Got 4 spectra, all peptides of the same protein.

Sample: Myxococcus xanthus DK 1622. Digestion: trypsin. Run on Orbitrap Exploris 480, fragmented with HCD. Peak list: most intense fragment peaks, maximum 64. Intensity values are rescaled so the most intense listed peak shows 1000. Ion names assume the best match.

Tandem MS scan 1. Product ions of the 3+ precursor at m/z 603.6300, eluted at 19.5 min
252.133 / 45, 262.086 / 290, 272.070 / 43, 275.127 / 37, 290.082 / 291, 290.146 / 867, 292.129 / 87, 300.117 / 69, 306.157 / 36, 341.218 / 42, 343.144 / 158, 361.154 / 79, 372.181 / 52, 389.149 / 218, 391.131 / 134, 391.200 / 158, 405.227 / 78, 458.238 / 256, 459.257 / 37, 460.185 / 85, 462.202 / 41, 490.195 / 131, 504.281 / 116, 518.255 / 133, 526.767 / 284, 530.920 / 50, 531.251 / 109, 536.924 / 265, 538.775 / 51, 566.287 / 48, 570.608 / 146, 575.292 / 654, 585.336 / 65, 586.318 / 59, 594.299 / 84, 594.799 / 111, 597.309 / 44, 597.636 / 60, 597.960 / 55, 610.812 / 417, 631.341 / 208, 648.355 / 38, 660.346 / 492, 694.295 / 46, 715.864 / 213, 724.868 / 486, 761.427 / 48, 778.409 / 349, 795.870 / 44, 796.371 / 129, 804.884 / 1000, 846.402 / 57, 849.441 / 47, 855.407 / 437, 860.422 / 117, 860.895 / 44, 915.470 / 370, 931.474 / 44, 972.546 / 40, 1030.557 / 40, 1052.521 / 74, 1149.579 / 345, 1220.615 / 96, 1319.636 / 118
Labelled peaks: 290.146 y2 +DR, 518.255 y4 +LD, 631.341 y5 +I, 778.409 y6 +F, 915.470 y7 +H, 458.238 y7++, 1052.521 y8 +H, 526.767 y8++, 1149.579 y9 +P, 575.292 y9++, 1220.615 y10 +A, 610.812 y10++, 660.346 y11++ +V, 724.868 y12++ +E, 804.884 y13++ +C(cam), 536.924 y13+++, 855.407 y14++ +T, 570.608 y14+++, 361.154 b3 +VTC(cam), 490.195 b4 +E, 566.287 y9-H2O++, 715.864 y12-H2O++, 795.870 y13-H2O++, 796.371 y13-NH3++, 846.402 y14-H2O++, 343.144 b3-H2O, 462.202 a4, 597.960 parent-NH3+++, 262.086 int. TC(cam), 272.070 int. C(cam)E-H2O, 275.127 int. HH, 290.082 int. C(cam)E, 306.157 int. APH, 372.181 int. PHH, 389.149 int. C(cam)EV, 405.227 int. VAPH, 460.185 int. C(cam)EVA
ID: VTC(cam)EVAPHHFILDDR
Match confidence: high
Also possible: none in contention

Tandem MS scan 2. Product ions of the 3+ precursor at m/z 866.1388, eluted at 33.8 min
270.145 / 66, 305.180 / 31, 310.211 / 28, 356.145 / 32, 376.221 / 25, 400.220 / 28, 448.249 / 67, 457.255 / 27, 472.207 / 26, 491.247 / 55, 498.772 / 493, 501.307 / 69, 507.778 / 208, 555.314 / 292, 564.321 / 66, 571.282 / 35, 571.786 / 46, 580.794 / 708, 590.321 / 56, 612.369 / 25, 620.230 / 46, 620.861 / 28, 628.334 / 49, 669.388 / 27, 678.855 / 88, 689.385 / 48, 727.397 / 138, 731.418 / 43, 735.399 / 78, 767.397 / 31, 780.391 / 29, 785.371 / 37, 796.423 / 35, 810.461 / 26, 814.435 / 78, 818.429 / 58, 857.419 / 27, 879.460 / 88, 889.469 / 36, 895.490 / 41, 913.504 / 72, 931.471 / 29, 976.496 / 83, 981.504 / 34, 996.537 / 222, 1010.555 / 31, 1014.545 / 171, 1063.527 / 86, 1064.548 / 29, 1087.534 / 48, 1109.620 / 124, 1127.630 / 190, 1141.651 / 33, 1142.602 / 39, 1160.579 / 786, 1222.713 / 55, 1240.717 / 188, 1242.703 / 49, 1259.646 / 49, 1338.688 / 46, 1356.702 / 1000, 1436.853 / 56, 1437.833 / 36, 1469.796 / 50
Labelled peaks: 305.180 y3 +TGK, 376.221 y4 +A, 491.247 y5 +D, 590.321 y6 +V, 689.385 y7 +V, 818.429 y8 +E, 889.469 y9 +A, 976.496 y10 +S, 1063.527 y11 +S, 1160.579 y12 +P, 580.794 y12++, 1259.646 y13 +V, 1356.702 y14 +P, 678.855 y14++, 1469.796 y15 +L, 735.399 y15++, 400.220 b4, 628.334 b6 +VE, 727.397 b7 +V, 814.435 b8 +S, 913.504 b9 +V, 457.255 b9++, 1014.545 b10 +T, 507.778 b10++, 1127.630 b11 +L, 564.321 b11++, 1240.717 b12 +L, 620.861 b12++, 669.388 b13++ +P, 1436.853 b14 +V, 571.786 y12-H2O++, 1338.688 y14-H2O, 796.423 b8-H2O, 895.490 b9-H2O, 448.249 b9-H2O++, 996.537 b10-H2O, 498.772 b10-H2O++, 1109.620 b11-H2O, 555.314 b11-H2O++, 1222.713 b12-H2O, 310.211 int. LPV, 472.207 int. PSSAE
ID: DGKVVEVSVTLLPVPSSAEVVDATGK
Match confidence: high
Also possible: none in contention
Probable second peptide in the scan: DLATHELVPEEWGGDTIMVPVSAK, charge 3, m/z 865.44; its peaks: 501.307 y5, 731.418 y7, 780.391 b7, 879.460 b8

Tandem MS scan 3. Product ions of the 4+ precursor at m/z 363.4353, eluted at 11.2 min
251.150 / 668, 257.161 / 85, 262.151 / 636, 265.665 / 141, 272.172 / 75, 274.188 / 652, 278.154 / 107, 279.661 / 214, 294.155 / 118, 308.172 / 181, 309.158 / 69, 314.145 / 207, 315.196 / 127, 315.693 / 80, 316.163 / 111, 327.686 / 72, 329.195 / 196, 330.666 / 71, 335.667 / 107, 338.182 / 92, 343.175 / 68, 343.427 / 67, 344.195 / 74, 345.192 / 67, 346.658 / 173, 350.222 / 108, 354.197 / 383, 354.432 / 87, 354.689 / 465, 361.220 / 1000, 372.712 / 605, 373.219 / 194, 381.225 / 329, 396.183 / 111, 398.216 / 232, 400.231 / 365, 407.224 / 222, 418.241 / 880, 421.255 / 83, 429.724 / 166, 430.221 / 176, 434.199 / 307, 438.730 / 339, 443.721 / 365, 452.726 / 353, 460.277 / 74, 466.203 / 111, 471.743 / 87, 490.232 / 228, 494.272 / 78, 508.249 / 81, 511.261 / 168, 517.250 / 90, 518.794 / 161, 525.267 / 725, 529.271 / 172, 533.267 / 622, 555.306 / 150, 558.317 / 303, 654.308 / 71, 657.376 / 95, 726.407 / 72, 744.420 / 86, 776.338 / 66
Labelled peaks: 274.188 y2 +VR, 361.220 y3 +S, 418.241 y4 +G, 251.150 b2 +LH, 350.222 b3 +V, 421.255 b4 +A, 558.317 b5 +H, 279.661 b5++, 657.376 b6 +V, 329.195 b6++, 744.420 b7 +S, 372.712 b7++, 452.726 b8++ +C(cam), 517.250 b9++ +E, 257.161 y2-NH3, 344.195 y3-NH3, 400.231 y4-H2O, 529.271 y5-H2O, 776.338 y7-H2O, 726.407 b7-H2O, 443.721 b8-H2O++, 508.249 b9-H2O++, 308.172 int. HVA
ID: LHVAHVSC(cam)EGSVR
Match confidence: high
Also possible: none in contention

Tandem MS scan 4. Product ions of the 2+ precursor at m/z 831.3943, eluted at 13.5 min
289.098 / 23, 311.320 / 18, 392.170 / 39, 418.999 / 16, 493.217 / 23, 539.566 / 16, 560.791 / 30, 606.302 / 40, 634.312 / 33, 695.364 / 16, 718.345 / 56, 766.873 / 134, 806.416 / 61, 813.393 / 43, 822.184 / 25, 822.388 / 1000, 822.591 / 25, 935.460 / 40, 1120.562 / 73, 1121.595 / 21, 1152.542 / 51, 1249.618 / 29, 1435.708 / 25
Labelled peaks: 392.170 y3 +GC(cam)R, 493.217 y4 +T, 606.302 y5 +L, 806.416 y7 +TV, 935.460 y8 +E, 560.791 y10++ +GK, 1249.618 y11 +E, 718.345 y13++ +GE, 766.873 y14++ +P, 1152.542 b11-NH3, 822.388 parent-H2O++
ID: EPGEEGKETVLTGC(cam)R
Match confidence: high
Also possible: none in contention

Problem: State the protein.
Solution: Dihydroorotase (pyrC, Q1D6L8).

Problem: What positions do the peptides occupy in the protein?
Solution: DGKVVEVSVTLLPVPSSAEVVDATGK (29-54), EPGEEGKETVLTGCR (69-83), LHVAHVSCEGSVR (232-244), VTCEVAPHHFILDDR (256-270).

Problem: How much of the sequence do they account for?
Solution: 69/437 residues (16%).